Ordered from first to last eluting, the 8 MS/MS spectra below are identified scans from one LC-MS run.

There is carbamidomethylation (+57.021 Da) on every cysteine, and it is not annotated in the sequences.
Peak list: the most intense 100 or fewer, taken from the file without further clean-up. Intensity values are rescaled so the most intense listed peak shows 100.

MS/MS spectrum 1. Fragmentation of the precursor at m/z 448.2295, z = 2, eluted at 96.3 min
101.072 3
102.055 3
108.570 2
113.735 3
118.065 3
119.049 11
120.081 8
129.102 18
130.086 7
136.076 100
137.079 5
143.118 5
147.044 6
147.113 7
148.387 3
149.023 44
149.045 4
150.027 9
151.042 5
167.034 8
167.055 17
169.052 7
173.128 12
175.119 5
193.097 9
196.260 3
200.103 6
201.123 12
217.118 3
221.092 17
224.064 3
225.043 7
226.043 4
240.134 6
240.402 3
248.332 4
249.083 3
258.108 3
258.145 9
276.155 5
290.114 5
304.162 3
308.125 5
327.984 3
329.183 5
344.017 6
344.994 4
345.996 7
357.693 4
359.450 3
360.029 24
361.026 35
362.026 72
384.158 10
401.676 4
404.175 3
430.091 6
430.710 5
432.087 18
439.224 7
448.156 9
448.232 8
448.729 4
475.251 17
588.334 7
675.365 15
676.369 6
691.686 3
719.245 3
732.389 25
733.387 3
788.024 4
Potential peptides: {"YGSIAQEK": 0.99}
Calculated mass: 894.4447 Da
Labelled peaks: Q immonium (101.072) | E immonium (102.055) | y1-H2O (129.102) | y1-NH3 (130.086) | Y immonium (136.076) | Y immonium iso1 (137.079) | y1 (147.113) | a2 (193.097) | b2 (221.092) | y2-H2O (258.145) | y2 (276.155) | b3-H2O (290.114) | b3 (308.125) | y6-H2O²⁺ (329.183) | y7-H2O²⁺ (357.693) | precursor-H2O²⁺ (439.224) | precursor²⁺ (448.232) | precursor²⁺ iso1 (448.729) | y4 (475.251) | y5 (588.334) | y6 (675.365) | y6 iso1 (676.369) | y7 (732.389) | y7 iso1 (733.387)

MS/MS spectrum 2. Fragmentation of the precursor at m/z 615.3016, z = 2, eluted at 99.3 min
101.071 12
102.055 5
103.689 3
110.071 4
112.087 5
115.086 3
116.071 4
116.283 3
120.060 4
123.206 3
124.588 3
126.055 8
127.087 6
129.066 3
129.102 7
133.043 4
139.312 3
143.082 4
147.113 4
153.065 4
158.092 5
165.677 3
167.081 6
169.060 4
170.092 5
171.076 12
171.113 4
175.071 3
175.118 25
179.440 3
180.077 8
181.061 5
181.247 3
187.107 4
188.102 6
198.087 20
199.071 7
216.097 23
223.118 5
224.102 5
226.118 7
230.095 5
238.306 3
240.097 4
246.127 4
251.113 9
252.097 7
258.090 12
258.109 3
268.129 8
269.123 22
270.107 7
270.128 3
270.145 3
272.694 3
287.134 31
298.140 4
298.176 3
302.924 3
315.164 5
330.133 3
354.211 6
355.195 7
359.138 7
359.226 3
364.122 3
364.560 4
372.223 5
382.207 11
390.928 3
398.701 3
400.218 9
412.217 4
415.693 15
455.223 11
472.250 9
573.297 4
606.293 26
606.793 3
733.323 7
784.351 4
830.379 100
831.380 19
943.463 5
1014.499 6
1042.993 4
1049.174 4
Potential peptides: {"QSAIPCTPAER": 0.99}
Calculated mass: 1228.5870 Da
Labelled peaks: a1 (101.071) | E immonium (102.055) | R-NH3 immonium (112.087) | C(cam) immonium (133.043) | y1-NH3 (158.092) | y1 (175.118) | a2 (188.102) | b2-H2O (198.087) | b2-NH3 (199.071) | b2 (216.097) | int. PC-CO (230.095) | int. PC (258.090) | b3-H2O (269.123) | b3-NH3 (270.107) | b3-H2O iso1 (270.128) | int. TPA (270.145) | b3 (287.134) | int. PAE (298.140) | int. PCT (359.138) | a4 (372.223) | b4-H2O (382.207) | b4 (400.218) | y7²⁺ (415.693) | y4-NH3 (455.223) | y4 (472.250) | y5 (573.297) | precursor-H2O²⁺ (606.293) | precursor-H2O²⁺ iso1 (606.793) | y6 (733.323) | y7 (830.379) | y7 iso1 (831.380) | y8 (943.463) | y9 (1014.499)

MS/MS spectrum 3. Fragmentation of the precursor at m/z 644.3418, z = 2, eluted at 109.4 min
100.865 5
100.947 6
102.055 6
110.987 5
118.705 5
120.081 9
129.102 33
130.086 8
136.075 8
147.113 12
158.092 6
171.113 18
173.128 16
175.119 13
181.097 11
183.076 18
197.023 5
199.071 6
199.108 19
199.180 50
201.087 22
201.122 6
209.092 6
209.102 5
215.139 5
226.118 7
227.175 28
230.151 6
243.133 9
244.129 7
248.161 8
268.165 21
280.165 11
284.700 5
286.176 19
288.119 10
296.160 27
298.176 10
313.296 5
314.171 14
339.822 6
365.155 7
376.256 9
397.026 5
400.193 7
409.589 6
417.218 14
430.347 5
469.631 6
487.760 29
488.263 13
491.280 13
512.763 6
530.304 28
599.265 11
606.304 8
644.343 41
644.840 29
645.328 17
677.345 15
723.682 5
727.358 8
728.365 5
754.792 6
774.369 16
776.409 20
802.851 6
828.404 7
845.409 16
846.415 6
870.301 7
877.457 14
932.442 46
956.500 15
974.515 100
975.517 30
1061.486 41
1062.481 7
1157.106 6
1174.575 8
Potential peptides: {"(ac)-ASIPTVADDKTK": 0.99}
Calculated mass: 1286.6718 Da
Source protein: vesicle-fusing ATPase (Bm1994, A0A0J9XXY9)
Species: Brugia malayi
Labelled peaks: y1-H2O (129.102) | y1-NH3 (130.086) | y1 (147.113) | b2-H2O (183.076) | b2 (201.087) | y2-H2O (230.151) | y2 (248.161) | int. SIP-H2O (280.165) | a3 (286.176) | b3-H2O (296.160) | int. SIP (298.176) | b3 (314.171) | y3 (376.256) | y9²⁺ (487.760) | y9²⁺ iso1 (488.263) | y4 (491.280) | int. PTVADD (599.265) | y5 (606.304) | precursor²⁺ (644.343) | precursor²⁺ iso1 (644.840) | y6 (677.345) | y7 (776.409) | y8 (877.457) | y9-H2O (956.500) | y9 (974.515) | y9 iso1 (975.517)

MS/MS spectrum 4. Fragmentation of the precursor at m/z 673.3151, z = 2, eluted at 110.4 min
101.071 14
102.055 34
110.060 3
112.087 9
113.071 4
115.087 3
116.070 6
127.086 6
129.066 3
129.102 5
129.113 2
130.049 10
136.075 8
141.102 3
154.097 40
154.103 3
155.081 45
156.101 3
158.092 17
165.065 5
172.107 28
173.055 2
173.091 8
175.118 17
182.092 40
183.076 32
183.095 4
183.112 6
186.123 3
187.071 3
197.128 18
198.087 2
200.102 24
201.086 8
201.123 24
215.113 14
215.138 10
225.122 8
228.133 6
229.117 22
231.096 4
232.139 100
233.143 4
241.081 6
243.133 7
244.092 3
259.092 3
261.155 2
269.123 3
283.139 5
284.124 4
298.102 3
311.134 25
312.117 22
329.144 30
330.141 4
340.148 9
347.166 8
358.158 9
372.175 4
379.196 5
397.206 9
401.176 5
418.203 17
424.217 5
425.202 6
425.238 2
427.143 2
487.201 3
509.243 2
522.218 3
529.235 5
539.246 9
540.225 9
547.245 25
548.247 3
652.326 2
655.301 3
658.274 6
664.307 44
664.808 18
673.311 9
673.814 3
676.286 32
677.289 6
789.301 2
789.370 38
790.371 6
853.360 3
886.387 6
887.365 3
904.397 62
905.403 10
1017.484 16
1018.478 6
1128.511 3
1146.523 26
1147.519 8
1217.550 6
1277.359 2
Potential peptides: {"QAEATETNEPQK": 0.90}
Calculated mass: 1344.6157 Da
Source protein: Uncharacterized protein (Bm10420, A0A4E9FL57)
Species: Brugia malayi
Labelled peaks: a1 (101.071) | E immonium (102.055) | y1-H2O (129.102) | a2 (172.107) | b2-H2O (182.092) | b2-NH3 (183.076) | b2-H2O iso1 (183.095) | b2 (200.102) | b3-H2O (311.134) | b3-NH3 (312.117) | b3 (329.144) | y9²⁺ (509.243) | precursor-H2O²⁺ (664.307) | precursor-H2O²⁺ iso1 (664.808) | precursor²⁺ (673.311) | precursor²⁺ iso1 (673.814) | y9 (1017.484) | y10-H2O (1128.511) | y10 (1146.523) | y10 iso1 (1147.519) | y11 (1217.550)

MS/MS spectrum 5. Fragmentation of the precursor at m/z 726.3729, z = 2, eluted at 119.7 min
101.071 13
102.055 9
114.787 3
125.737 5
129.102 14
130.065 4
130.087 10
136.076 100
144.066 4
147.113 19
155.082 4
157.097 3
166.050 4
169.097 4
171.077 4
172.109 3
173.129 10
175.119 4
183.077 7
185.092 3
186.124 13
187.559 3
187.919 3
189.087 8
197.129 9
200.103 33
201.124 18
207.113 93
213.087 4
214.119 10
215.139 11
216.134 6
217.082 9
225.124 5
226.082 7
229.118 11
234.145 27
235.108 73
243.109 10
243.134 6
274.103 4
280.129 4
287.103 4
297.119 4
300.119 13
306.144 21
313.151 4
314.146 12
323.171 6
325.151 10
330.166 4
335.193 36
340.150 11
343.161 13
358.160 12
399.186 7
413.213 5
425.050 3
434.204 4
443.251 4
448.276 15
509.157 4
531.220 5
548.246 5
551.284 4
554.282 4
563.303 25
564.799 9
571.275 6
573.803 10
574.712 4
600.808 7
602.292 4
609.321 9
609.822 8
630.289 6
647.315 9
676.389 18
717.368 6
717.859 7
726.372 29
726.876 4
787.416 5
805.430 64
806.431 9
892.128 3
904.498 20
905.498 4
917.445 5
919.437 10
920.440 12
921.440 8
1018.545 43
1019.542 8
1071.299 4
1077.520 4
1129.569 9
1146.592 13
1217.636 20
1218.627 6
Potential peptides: {"AYAQNVEIDITSK": 0.99}
Calculated mass: 1450.7304 Da
Source protein: Bm4435 (Bm4435, A0A4E9EYK4)
Species: Brugia malayi
Labelled peaks: Q immonium (101.071) | E immonium (102.055) | y1-H2O (129.102) | y1-NH3 (130.087) | Y immonium (136.076) | y1 (147.113) | int. TS-H2O (171.077) | int. AQ-CO (172.109) | int. NV-CO (186.124) | int. TS (189.087) | int. IT-H2O (197.129) | int. AQ (200.103) | int. VE-CO (201.124) | a2 (207.113) | int. NV (214.119) | int. IT (215.139) | y2-H2O (216.134) | int. EI-H2O (225.124) | int. VE (229.118) | y2 (234.145) | b2 (235.108) | int. QN (243.109) | int. EI (243.134) | b3 (306.144) | int. AQN (314.146) | int. NVE-H2O (325.151) | int. DIT (330.166) | y3 (335.193) | int. EID-H2O (340.150) | int. NVE (343.161) | int. EID (358.160) | int. AQNV (413.213) | b4 (434.204) | int. IDIT (443.251) | y4 (448.276) | b5-NH3 (531.220) | b5 (548.246) | y5 (563.303) | y10-H2O²⁺ (564.799) | y10²⁺ (573.803) | y11-NH3²⁺ (600.808) | y11²⁺ (609.321) | y11²⁺ iso1 (609.822) | b6-NH3 (630.289) | b6 (647.315) | y6 (676.389) | precursor-H2O²⁺ (717.368) | precursor-NH3²⁺ (717.859) | precursor²⁺ (726.372) | precursor²⁺ iso1 (726.876) | y7-H2O (787.416) | y7 (805.430) | y7 iso1 (806.431) | y8 (904.498) | y8 iso1 (905.498) | y9 (1018.545) | y9 iso1 (1019.542) | y10-NH3 (1129.569) | y10 (1146.592) | y11 (1217.636)

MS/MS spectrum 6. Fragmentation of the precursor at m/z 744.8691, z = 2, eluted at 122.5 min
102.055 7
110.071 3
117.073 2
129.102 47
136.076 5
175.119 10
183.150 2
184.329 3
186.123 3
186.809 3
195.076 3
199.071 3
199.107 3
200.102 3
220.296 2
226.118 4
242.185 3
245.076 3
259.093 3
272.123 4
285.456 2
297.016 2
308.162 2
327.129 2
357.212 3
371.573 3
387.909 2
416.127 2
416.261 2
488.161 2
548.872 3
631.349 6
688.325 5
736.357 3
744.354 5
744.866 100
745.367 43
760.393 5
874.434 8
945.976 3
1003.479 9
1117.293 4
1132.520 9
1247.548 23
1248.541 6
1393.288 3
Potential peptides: {"LKDEENESQQIR": 0.99}
Calculated mass: 1487.7216 Da
Labelled peaks: E immonium (102.055) | y1 (175.119) | b2 (242.185) | b3 (357.212) | y3 (416.261) | int. DEEN (488.161) | y5 (631.349) | y11²⁺ (688.325) | precursor-NH3²⁺ (736.357) | precursor²⁺ (744.866) | precursor²⁺ iso1 (745.367) | y6 (760.393) | y7 (874.434) | y8 (1003.479) | y9 (1132.520) | y10 (1247.548) | y10 iso1 (1248.541)

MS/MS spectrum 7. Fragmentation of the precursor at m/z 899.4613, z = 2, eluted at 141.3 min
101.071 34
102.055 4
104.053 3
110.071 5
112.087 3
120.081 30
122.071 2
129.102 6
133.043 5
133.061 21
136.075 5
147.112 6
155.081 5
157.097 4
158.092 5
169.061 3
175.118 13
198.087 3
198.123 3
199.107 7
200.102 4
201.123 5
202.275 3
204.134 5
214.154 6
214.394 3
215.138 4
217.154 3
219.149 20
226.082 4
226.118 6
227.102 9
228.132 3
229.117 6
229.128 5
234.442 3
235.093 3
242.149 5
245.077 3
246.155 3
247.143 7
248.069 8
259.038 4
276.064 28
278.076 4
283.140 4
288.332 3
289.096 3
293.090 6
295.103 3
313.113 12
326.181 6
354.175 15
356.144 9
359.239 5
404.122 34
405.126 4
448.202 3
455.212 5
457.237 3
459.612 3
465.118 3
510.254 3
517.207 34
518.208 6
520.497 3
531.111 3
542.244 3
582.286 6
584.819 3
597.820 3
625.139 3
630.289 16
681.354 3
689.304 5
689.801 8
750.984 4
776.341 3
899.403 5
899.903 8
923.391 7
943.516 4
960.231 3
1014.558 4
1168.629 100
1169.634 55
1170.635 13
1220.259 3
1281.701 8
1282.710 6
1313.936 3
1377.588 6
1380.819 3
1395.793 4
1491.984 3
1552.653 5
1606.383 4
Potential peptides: {"DCQLLPGAGAVEVELAR": 0.99}
Calculated mass: 1796.9091 Da
Source protein: T-complex protein 1 subunit theta (bma-cct-8, A0A0J9Y538)
Species: Brugia malayi
Labelled peaks: Q immonium (101.071) | E immonium (102.055) | R-NH3 immonium (112.087) | C(cam) immonium (133.043) | y1-NH3 (158.092) | y1 (175.118) | int. AGA (200.102) | int. PGA (226.118) | int. GAV (228.132) | y2-NH3 (229.128) | y2 (246.155) | a2 (248.069) | b2 (276.064) | int. PGAG (283.140) | int. PGAGA (354.175) | y3 (359.239) | b3 (404.122) | b3 iso1 (405.126) | b4 (517.207) | b4 iso1 (518.208) | y12²⁺ (584.819) | b5 (630.289) | y9 (943.516) | y10 (1014.558) | y12 (1168.629) | y12 iso1 (1169.634) | y12 iso2 (1170.635) | y13 (1281.701) | y13 iso1 (1282.710)

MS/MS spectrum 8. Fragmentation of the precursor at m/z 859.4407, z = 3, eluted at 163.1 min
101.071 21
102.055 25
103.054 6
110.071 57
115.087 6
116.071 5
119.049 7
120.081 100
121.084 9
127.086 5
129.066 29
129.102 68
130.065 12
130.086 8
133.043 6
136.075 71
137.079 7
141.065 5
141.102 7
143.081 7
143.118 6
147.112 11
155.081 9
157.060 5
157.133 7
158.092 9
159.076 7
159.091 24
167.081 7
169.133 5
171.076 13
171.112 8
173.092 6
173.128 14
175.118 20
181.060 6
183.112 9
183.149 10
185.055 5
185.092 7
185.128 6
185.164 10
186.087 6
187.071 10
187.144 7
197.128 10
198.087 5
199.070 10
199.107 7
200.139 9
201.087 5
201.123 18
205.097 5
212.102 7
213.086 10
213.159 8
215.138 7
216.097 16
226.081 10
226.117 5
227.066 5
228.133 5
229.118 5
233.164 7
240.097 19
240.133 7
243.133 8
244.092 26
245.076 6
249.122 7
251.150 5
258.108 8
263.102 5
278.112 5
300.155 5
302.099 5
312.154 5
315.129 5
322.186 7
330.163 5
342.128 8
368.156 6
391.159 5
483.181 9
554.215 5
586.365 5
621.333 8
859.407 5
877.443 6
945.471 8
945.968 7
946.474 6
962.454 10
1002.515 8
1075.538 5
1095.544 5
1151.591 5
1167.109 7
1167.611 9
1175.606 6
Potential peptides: {"NEFGLVTLDIHYVLPEDIGEFR": 0.90}
Calculated mass: 2575.2959 Da
Source protein: Prion-like-, putative (Bma-ketn-1, A0A4E9FQM8)
Species: Brugia malayi
Labelled peaks: E immonium (102.055) | H immonium (110.071) | F immonium (120.081) | F immonium iso1 (121.084) | Y immonium (136.075) | Y immonium iso1 (137.079) | y1-NH3 (158.092) | y1 (175.118) | a2 (216.097) | b2-H2O (226.081) | y3²⁺ (226.117) | b2-NH3 (227.066) | b2 (244.092) | int. IGE (300.155) | int. TLD-H2O (312.154) | y2 (322.186) | int. TLD (330.163) | int. PED (342.128) | b3 (391.159) | y5 (621.333) | y8 (962.454) | y9 (1075.538) | y20²⁺ (1167.109) | y20²⁺ iso1 (1167.611)

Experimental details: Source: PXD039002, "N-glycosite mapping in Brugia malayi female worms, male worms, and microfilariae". The sample derives from Brugia malayi. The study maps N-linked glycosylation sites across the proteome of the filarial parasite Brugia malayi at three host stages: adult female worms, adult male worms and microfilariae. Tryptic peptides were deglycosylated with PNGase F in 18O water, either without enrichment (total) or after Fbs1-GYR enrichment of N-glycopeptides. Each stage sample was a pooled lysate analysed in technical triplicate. Sample details: material: whole worms; time: adult male; treatment: PNGase F deglycosylation in 18O water; extract: total tryptic peptides (no enrichment). Protein digestion was performed with trypsin. Acquisition was done on Q Exactive.